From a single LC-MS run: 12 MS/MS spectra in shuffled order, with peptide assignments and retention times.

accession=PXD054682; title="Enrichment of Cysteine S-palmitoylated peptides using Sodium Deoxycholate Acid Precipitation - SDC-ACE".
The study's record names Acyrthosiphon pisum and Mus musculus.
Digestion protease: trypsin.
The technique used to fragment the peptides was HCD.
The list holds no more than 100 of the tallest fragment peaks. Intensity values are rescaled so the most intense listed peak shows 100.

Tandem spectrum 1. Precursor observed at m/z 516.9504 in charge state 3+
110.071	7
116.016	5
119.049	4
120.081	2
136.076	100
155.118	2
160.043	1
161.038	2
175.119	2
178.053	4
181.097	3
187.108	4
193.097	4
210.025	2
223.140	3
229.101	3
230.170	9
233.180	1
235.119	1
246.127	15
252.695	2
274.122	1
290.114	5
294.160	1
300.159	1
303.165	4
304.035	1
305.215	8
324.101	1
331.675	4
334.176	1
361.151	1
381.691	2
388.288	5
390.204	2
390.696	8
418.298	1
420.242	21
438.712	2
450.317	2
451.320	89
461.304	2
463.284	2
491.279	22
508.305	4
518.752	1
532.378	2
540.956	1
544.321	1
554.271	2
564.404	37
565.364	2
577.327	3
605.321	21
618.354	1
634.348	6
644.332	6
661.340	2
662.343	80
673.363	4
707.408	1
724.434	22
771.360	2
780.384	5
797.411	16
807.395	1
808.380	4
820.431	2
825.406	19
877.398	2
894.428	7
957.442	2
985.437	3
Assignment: (tmtpro)-DANGYC(cam)IK(tmtpro)
Match probability: 99%
Ion assignments: 136.076 [immonium Y], 246.127 [internal C(cam)I-CO], 274.122 [internal C(cam)I], 305.215 [tag ion], 324.101 [internal YC(cam)], 420.242 [b1], 451.320 [y1], 463.284 [a2], 491.279 [b2], 564.404 [y2], 577.327 [a3], 605.321 [b3], 634.348 [a4], 644.332 [b4-H2O], 662.343 [b4], 707.408 [y3-NH3], 724.434 [y3], 797.411 [a5], 807.395 [b5-H2O], 808.380 [b5-NH3], 825.406 [b5], 957.442 [a6], 985.437 [b6]
RT (min): 55.9

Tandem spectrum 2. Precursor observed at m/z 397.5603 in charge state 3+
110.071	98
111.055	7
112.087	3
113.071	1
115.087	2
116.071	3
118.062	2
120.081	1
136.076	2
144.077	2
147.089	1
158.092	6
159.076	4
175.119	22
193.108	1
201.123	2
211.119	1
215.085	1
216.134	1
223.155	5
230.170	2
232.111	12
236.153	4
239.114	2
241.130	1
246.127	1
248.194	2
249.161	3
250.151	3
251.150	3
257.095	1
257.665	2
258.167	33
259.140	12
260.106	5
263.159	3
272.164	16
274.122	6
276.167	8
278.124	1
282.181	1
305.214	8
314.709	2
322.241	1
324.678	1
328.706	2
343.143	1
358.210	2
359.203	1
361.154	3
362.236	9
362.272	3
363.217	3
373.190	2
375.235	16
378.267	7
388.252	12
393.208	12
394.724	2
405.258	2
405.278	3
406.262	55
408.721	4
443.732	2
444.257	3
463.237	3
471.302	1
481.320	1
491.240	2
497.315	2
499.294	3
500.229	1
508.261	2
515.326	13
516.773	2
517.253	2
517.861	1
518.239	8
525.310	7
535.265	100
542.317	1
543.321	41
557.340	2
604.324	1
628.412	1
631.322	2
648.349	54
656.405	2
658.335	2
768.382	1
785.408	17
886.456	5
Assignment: (tmtpro)-THIC(cam)VTR
Match probability: 99%
Ion assignments: 110.071 [immonium H], 112.087 [immonium R-NH3], 158.092 [y1-NH3], 175.119 [y1], 201.123 [internal VT], 223.155 [internal HI-CO], 232.111 [internal C(cam)V-CO], 246.127 [internal IC(cam)-CO], 251.150 [internal HI], 259.140 [y2-NH3], 260.106 [internal C(cam)V], 263.159 [b2-H2O 2+], 272.164 [b2 2+], 274.122 [internal IC(cam)], 276.167 [y2], 305.214 [tag ion], 324.678 [y5 2+], 328.706 [b3 2+], 343.143 [internal C(cam)VT-H2O], 358.210 [y3-NH3], 361.154 [internal C(cam)VT], 373.190 [internal IC(cam)V], 375.235 [y3], 378.267 [a1], 393.208 [y6 2+], 406.262 [b1], 408.721 [b4 2+], 515.326 [a2], 517.253 [y4-H2O], 518.239 [y4-NH3], 525.310 [b2-H2O], 535.265 [y4], 543.321 [b2], 628.412 [a3], 631.322 [y5-NH3], 648.349 [y5], 656.405 [b3], 768.382 [y6-NH3], 785.408 [y6]
RT (min): 38.1

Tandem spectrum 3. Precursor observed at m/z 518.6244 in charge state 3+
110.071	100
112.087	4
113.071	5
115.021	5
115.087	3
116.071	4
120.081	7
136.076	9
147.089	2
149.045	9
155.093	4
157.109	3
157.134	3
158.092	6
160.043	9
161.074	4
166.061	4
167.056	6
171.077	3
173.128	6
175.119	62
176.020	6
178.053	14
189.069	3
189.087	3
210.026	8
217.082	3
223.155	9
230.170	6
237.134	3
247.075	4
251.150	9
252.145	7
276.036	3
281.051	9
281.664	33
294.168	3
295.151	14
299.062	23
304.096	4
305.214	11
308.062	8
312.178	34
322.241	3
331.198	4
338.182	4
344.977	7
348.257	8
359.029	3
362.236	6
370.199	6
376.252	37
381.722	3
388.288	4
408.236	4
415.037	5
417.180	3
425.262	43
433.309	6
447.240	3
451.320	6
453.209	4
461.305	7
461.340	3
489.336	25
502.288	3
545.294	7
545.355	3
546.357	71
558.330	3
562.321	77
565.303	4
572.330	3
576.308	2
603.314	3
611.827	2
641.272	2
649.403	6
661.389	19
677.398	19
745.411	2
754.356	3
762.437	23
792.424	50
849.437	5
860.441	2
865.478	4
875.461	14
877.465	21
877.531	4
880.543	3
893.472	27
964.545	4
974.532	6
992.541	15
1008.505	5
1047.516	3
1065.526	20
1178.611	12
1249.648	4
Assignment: (tmtpro)-ALGMDTVHIHR
Match probability: 99%
Ion assignments: 110.071 [immonium H], 112.087 [immonium R-NH3], 157.109 [y1-H2O], 158.092 [y1-NH3], 161.074 [internal GM-CO], 175.119 [y1], 189.069 [internal GM], 189.087 [internal DT-CO], 217.082 [internal DT], 223.155 [internal HI-CO], 237.134 [internal VH], 247.075 [internal MD], 251.150 [internal HI], 281.664 [y4 2+], 294.168 [y2-H2O], 295.151 [y2-NH3], 304.096 [internal GMD], 305.214 [tag ion], 312.178 [y2], 331.198 [y5 2+], 338.182 [internal TVH], 348.257 [a1], 376.252 [b1], 381.722 [y6 2+], 408.236 [y3-NH3], 417.180 [internal LGMD], 425.262 [y3], 453.209 [internal DTVH], 461.340 [a2], 489.336 [b2], 545.294 [y4-NH3], 546.357 [b3], 562.321 [y4], 565.303 [b8 2+], 649.403 [a4], 661.389 [y5], 677.398 [b4], 745.411 [y6-NH3], 762.437 [y6], 792.424 [b5], 860.441 [y7-NH3], 865.478 [a6], 875.461 [b6-H2O], 877.465 [y7], 893.472 [b6], 964.545 [a7], 974.532 [b7-H2O], 992.541 [b7], 1008.505 [y8], 1047.516 [y9-H2O], 1065.526 [y9], 1178.611 [y10]
RT (min): 54.0

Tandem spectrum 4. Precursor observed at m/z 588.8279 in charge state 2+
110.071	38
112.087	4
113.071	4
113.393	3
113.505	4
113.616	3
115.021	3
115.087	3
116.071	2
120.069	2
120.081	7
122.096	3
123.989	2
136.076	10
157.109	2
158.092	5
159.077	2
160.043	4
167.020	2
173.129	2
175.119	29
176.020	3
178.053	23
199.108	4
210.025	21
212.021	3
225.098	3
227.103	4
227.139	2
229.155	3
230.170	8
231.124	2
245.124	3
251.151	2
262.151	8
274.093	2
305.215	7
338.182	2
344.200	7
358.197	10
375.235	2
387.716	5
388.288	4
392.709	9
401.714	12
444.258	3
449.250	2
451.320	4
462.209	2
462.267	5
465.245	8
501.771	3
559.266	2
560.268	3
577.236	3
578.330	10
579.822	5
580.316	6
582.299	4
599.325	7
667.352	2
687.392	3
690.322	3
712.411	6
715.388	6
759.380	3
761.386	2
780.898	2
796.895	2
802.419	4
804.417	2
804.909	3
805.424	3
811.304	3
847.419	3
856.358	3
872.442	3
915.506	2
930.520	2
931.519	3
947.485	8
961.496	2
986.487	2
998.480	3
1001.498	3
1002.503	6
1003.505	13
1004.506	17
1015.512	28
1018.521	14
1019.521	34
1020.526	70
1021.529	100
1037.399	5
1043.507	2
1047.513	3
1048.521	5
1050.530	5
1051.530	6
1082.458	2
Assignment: (tmtpro)-C(cam)LHSLSR
Match probability: 99%
Ion assignments: 110.071 [immonium H], 112.087 [immonium R-NH3], 157.109 [y1-H2O], 158.092 [y1-NH3], 175.119 [y1], 245.124 [y2-NH3], 262.151 [y2], 305.215 [tag ion], 338.182 [internal LHS], 375.235 [y3], 392.709 [b4-H2O 2+], 401.714 [b4 2+], 444.258 [y4-H2O], 449.250 [b5-H2O 2+], 462.267 [y4], 465.245 [b1], 501.771 [b6 2+], 578.330 [b2], 579.822 [p-H2O 2+], 580.316 [p-NH3 2+], 582.299 [y5-NH3], 599.325 [y5], 687.392 [a3], 712.411 [y6], 715.388 [b3], 802.419 [b4], 915.506 [b5]
RT (min): 39.6

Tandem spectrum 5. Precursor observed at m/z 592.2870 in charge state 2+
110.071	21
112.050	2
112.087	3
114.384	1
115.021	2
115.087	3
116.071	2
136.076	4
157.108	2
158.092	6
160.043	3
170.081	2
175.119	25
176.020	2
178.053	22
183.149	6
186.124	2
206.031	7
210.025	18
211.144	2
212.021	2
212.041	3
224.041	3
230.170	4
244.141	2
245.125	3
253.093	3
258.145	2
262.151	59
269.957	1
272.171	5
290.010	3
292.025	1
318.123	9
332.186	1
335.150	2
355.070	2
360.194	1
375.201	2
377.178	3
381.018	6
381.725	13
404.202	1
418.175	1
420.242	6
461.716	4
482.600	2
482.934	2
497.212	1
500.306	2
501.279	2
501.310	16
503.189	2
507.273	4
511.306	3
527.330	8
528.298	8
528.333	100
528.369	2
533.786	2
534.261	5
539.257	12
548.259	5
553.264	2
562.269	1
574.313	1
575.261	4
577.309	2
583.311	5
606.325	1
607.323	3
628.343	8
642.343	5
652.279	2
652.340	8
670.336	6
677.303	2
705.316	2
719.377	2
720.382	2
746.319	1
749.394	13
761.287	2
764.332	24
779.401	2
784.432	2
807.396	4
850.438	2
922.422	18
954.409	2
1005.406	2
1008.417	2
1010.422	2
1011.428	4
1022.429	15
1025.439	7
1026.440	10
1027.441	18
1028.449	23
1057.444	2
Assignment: (tmtpro)-DSYHDSR
Match probability: 98%
Ion assignments: 110.071 [immonium H], 112.087 [immonium R-NH3], 136.076 [immonium Y], 157.108 [y1-H2O], 158.092 [y1-NH3], 175.119 [y1], 244.141 [y2-H2O], 245.125 [y2-NH3], 262.151 [y2], 377.178 [y3], 404.202 [b4 2+], 420.242 [b1], 461.716 [b5 2+], 497.212 [y4-NH3], 503.189 [internal SYHD], 507.273 [b2], 642.343 [a3], 670.336 [b3], 677.303 [y5], 746.319 [y6-H2O], 764.332 [y6], 779.401 [a4], 807.396 [b4], 922.422 [b5]
RT (min): 22.1

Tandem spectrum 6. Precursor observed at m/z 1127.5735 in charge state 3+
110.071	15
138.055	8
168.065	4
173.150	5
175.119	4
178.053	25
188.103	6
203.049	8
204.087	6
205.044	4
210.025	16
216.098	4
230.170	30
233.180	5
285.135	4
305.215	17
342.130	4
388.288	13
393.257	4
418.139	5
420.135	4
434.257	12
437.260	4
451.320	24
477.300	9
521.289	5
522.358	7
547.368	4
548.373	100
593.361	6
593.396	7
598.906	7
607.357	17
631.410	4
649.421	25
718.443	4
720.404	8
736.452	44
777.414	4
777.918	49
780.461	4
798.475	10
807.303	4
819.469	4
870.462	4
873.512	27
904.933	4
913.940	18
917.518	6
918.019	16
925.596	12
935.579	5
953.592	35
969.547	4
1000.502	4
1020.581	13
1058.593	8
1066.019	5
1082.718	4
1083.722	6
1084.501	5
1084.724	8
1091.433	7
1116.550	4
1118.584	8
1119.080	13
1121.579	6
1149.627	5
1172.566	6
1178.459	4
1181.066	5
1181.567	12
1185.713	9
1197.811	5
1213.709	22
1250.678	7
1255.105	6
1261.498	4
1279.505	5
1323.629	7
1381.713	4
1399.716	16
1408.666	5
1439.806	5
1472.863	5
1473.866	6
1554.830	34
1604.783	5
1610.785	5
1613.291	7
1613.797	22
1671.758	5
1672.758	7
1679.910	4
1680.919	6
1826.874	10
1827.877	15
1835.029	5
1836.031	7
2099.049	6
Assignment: (tmtpro)-ESK(tmtpro)PYPEDPSC(cam)TMTEFHSTPK(tmtpro)
Match probability: 99%
Ion assignments: 110.071 [immonium H], 285.135 [internal FH], 305.215 [tag ion], 342.130 [internal PED], 434.257 [b1], 437.260 [y5 2+], 451.320 [y1], 477.300 [b3 2+], 521.289 [b2], 548.373 [y2], 607.357 [b5 2+], 631.410 [y3-H2O], 649.421 [y3], 718.443 [y4-H2O], 720.404 [b7 2+], 736.452 [y4], 777.918 [b8 2+], 780.461 [internal SK(tmtpro)PY], 873.512 [y5], 904.933 [y13-H2O 2+], 913.940 [y13 2+], 925.596 [a3], 935.579 [b3-H2O], 953.592 [b3], 1000.502 [b12 2+], 1020.581 [y6], 1066.019 [b13 2+], 1084.501 [y16 2+], 1116.550 [b14 2+], 1149.627 [y7], 1181.066 [b15 2+], 1181.567 [b15 2+ iso1], 1185.713 [a5], 1213.709 [b5], 1250.678 [y8], 1381.713 [y9], 1408.666 [b19-NH3 2+], 1439.806 [b7], 1554.830 [b8], 1826.874 [y13], 1827.877 [y13 iso1]
RT (min): 63.4

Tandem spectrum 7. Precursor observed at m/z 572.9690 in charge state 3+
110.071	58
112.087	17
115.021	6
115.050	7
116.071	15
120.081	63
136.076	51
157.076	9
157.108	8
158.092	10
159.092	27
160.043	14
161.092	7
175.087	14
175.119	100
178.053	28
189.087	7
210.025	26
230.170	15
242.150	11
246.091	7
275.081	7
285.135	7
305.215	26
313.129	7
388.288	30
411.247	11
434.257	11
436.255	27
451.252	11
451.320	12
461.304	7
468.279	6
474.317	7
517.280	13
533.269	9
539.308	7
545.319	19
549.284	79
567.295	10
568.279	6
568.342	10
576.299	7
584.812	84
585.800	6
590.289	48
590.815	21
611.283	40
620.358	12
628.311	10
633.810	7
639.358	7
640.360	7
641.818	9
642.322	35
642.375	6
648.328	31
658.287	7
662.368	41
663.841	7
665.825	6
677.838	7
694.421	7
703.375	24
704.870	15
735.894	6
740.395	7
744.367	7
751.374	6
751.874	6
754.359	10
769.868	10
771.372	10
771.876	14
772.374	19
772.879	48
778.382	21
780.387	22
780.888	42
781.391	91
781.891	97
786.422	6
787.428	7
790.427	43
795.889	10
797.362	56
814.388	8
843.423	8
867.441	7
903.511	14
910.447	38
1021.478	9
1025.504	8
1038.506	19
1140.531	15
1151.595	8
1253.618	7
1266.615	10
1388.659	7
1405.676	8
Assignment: (tmtpro)-EDLQLWC(cam)HRR
Match probability: 99%
Ion assignments: 110.071 [immonium H], 112.087 [immonium R-NH3], 157.108 [y1-H2O], 158.092 [y1-NH3], 159.092 [immonium W], 175.119 [y1], 305.215 [tag ion], 434.257 [b1], 451.252 [y3-NH3], 468.279 [y3], 549.284 [b2], 567.295 [p-NH3 3+], 576.299 [y8-NH3 2+], 584.812 [y8 2+], 611.283 [y4-NH3], 628.311 [y4], 633.810 [y9-NH3 2+], 642.322 [y9 2+], 662.368 [b3], 790.427 [b4], 797.362 [y5-NH3], 814.388 [y5], 903.511 [b5], 910.447 [y6-NH3], 1038.506 [y7-NH3], 1151.595 [y8-NH3], 1266.615 [y9-NH3]
RT (min): 55.9

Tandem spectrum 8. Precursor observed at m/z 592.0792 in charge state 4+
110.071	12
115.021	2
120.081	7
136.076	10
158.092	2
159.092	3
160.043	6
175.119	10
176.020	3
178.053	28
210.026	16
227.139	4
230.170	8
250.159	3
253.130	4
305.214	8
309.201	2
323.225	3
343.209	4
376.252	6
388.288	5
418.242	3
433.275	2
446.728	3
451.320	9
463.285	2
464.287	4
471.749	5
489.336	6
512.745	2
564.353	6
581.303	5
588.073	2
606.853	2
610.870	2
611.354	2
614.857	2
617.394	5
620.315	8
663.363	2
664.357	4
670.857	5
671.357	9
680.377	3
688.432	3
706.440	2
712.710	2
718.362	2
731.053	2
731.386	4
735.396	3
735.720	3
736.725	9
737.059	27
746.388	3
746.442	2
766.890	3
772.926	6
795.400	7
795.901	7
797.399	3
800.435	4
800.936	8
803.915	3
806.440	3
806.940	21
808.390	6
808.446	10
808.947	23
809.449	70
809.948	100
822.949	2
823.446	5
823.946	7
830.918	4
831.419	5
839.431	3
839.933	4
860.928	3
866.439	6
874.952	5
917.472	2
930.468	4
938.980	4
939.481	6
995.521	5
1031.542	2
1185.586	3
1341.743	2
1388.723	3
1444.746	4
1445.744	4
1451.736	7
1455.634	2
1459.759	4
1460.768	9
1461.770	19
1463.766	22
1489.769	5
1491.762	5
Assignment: (tmtpro)-ALQAAGPGRPAEGAWERPAR
Match probability: 99%
Ion assignments: 158.092 [y1-NH3], 159.092 [immonium W], 175.119 [y1], 250.159 [y4 2+], 305.214 [tag ion], 343.209 [y3], 376.252 [b1], 471.749 [y8 2+], 489.336 [b2], 617.394 [b3], 620.315 [y11 2+], 688.432 [b4], 718.362 [y13-NH3 2+], 766.890 [y14-NH3 2+], 795.400 [y15-NH3 2+], 795.901 [y15-NH3 2+ iso1], 797.399 [y6-NH3], 803.915 [y15 2+], 830.918 [y16-NH3 2+], 831.419 [y16-NH3 2+ iso1], 839.431 [y16 2+], 839.933 [y16 2+ iso1], 866.439 [y17-NH3 2+], 874.952 [y17 2+], 930.468 [y18-NH3 2+], 938.980 [y18 2+], 939.481 [y18 2+ iso1], 995.521 [y19 2+]
RT (min): 52.1

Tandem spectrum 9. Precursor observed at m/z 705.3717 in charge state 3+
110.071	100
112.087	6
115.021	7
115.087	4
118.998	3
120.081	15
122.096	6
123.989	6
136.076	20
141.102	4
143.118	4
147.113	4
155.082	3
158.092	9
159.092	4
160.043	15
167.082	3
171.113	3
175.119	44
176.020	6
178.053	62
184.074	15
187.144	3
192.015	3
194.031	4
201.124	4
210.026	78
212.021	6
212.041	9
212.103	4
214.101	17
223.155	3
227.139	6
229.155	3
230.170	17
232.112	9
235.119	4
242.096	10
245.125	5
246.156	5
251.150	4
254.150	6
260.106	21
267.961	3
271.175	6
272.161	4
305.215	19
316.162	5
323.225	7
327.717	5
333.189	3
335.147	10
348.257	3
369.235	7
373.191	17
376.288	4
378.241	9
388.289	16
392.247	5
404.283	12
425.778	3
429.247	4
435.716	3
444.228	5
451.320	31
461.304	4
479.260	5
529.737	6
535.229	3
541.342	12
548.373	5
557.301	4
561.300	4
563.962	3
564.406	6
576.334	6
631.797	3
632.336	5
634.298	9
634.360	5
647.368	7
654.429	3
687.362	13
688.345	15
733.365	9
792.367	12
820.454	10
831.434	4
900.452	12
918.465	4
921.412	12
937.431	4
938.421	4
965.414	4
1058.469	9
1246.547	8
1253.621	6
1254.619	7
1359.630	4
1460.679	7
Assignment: (tmtpro)-VHITLSTHEC(cam)AGLSER
Match probability: 99%
Ion assignments: 110.071 [immonium H], 112.087 [immonium R-NH3], 158.092 [y1-NH3], 175.119 [y1], 271.175 [b2 2+], 305.215 [tag ion], 327.717 [b3 2+], 369.235 [b4-H2O 2+], 376.288 [a1], 378.241 [b4 2+], 404.283 [b1], 425.778 [b5-H2O 2+], 529.737 [y9 2+], 541.342 [b2], 561.300 [y5], 632.336 [y6], 654.429 [b3], 792.367 [y7], 921.412 [y8], 1058.469 [y9], 1246.547 [y11], 1359.630 [y12], 1460.679 [y13]
RT (min): 57.0

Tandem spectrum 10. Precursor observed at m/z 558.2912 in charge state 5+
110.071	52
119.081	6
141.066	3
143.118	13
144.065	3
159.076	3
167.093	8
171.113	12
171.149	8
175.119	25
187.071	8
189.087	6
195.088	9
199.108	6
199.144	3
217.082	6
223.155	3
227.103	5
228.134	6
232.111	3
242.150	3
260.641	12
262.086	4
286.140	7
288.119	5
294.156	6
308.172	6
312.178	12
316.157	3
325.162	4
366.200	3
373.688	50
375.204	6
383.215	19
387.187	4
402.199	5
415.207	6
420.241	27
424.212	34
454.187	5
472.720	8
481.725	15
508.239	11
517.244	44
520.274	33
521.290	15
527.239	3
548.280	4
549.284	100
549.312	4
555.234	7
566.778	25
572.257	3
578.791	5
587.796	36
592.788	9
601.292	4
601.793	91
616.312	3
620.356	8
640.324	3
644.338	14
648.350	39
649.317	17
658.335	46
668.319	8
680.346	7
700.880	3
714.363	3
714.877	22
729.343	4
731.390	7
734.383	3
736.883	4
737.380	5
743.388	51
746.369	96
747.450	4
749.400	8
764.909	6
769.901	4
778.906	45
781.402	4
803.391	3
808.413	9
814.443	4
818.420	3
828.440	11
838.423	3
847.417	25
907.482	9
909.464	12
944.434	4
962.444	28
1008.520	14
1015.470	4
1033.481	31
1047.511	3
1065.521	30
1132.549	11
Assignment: (tmtpro)-DEVTC(cam)VGHIIGAVVADTPEHAHR
Match probability: 99%
Ion assignments: 110.071 [immonium H], 143.118 [internal IG-CO], 159.076 [internal AD-CO], 167.093 [internal GH-CO], 171.113 [internal IG], 171.149 [internal VV-CO], 175.119 [y1], 187.071 [internal AD], 189.087 [internal DT-CO], 195.088 [internal GH], 199.108 [internal TP], 199.144 [internal VV], 217.082 [internal DT], 227.103 [internal PE], 228.134 [internal GAV], 242.150 [internal IGA], 260.641 [y4 2+], 262.086 [internal TC(cam)], 286.140 [internal VAD], 288.119 [internal ADT], 294.156 [internal VGH], 308.172 [internal GHI], 312.178 [y2], 316.157 [y5-H2O 2+], 325.162 [y5 2+], 373.688 [y6 2+], 383.215 [y3], 387.187 [internal VADT], 415.207 [y7-H2O 2+], 420.241 [b1], 424.212 [y7 2+], 454.187 [internal C(cam)VGH], 472.720 [y8-H2O 2+], 481.725 [y8 2+], 508.239 [y9-H2O 2+], 517.244 [y9 2+], 520.274 [y4], 521.290 [a2], 549.284 [b2], 566.778 [y10 2+], 572.257 [internal PEHAH], 592.788 [b8-H2O 2+], 601.793 [b8 2+], 616.312 [y11 2+], 620.356 [a3], 648.350 [b3], 649.317 [y5], 658.335 [b9 2+], 680.346 [y13 2+], 714.877 [b10 2+], 729.343 [y6-NH3], 731.390 [b4-H2O], 734.383 [b11-H2O 2+], 736.883 [y14 2+], 737.380 [y14 2+ iso1], 743.388 [b11 2+], 746.369 [y6], 749.400 [b4], 769.901 [b12-H2O 2+], 778.906 [b12 2+], 828.440 [b13 2+], 847.417 [y7], 944.434 [y8-H2O], 962.444 [y8], 1015.470 [y9-H2O], 1033.481 [y9], 1047.511 [b7-H2O], 1065.521 [b7], 1132.549 [y10]
RT (min): 81.3

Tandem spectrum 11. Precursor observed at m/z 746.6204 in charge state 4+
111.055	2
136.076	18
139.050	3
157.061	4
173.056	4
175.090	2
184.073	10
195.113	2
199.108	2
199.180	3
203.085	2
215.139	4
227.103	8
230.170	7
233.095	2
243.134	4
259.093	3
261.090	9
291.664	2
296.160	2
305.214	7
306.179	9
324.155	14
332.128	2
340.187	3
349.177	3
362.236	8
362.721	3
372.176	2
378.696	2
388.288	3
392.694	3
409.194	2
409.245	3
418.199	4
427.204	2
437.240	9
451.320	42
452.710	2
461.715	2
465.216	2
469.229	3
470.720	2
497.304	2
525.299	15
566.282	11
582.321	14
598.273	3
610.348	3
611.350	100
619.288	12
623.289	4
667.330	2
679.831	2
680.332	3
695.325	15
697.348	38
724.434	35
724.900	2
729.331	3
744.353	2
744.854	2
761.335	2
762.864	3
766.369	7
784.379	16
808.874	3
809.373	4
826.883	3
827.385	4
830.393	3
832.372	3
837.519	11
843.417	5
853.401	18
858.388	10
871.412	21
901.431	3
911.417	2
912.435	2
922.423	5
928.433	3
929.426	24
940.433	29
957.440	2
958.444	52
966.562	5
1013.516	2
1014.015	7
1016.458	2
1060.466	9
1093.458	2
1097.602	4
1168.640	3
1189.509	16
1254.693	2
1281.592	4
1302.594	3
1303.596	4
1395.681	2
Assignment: (tmtpro)-GYGDSSSPPEIEEYAMELLC(cam)K(tmtpro)
Match probability: 99%
Ion assignments: 136.076 [immonium Y], 173.056 [internal GD], 175.090 [internal AM-CO], 195.113 [internal PP], 199.108 [internal PE-CO], 203.085 [internal AM], 215.139 [internal EI-CO], 227.103 [internal PE], 233.095 [internal ME-CO], 243.134 [internal EI], 259.093 [internal EE], 261.090 [internal ME], 305.214 [tag ion], 306.179 [y2 2+], 324.155 [internal PPE], 332.128 [internal AME], 340.187 [internal PEI], 362.236 [b1], 362.721 [y3 2+], 372.176 [internal EIE], 437.240 [internal PPEI], 451.320 [y1], 469.229 [internal PEIE], 497.304 [a2], 525.299 [b2], 566.282 [internal PPEIE], 582.321 [b3], 598.273 [internal PEIEE], 611.350 [y2], 695.325 [internal PPEIEE], 697.348 [b4], 724.434 [y3], 761.335 [internal PEIEEY], 766.369 [b5-H2O], 784.379 [b5], 837.519 [y4], 843.417 [a6], 853.401 [b6-H2O], 871.412 [b6], 940.433 [b7-H2O], 958.444 [b7], 966.562 [y5], 1013.516 [y14 2+], 1097.602 [y6], 1168.640 [y7], 1281.592 [b10]
RT (min): 92.8

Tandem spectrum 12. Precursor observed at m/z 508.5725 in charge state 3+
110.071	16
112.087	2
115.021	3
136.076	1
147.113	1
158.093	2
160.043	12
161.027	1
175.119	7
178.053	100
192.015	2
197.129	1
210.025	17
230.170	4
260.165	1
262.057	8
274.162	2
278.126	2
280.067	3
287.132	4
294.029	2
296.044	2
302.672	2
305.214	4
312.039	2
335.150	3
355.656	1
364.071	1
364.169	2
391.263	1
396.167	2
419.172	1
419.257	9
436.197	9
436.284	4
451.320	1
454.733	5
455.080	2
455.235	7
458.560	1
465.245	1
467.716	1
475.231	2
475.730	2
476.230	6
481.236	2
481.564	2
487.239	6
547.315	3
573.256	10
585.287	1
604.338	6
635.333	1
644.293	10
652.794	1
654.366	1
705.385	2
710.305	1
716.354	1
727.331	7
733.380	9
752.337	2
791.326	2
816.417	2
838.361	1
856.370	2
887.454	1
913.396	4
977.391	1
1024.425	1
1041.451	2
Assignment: (tmtpro)-NQGEM(ox)AHTC(cam)R
Match probability: 99%
Ion assignments: 110.071 [immonium H], 112.087 [immonium R-NH3], 158.093 [y1-NH3], 175.119 [y1], 278.126 [y4-H2O 2+], 287.132 [y4 2+], 305.214 [tag ion], 335.150 [y2], 364.169 [y6-CH4SO 2+], 391.263 [a1], 396.167 [y6 2+], 419.172 [y3-NH3], 419.257 [b1], 436.197 [y3], 487.239 [p-CH4SO 3+], 547.315 [b2], 573.256 [y4], 604.338 [b3], 644.293 [y5], 705.385 [a4], 716.354 [b4-NH3], 727.331 [y6-CH4SO], 733.380 [b4], 791.326 [y6], 816.417 [b5-CH4SO], 856.370 [y7-CH4SO], 887.454 [b6-CH4SO], 913.396 [y8-CH4SO], 977.391 [y8], 1041.451 [y9-CH4SO]
RT (min): 19.3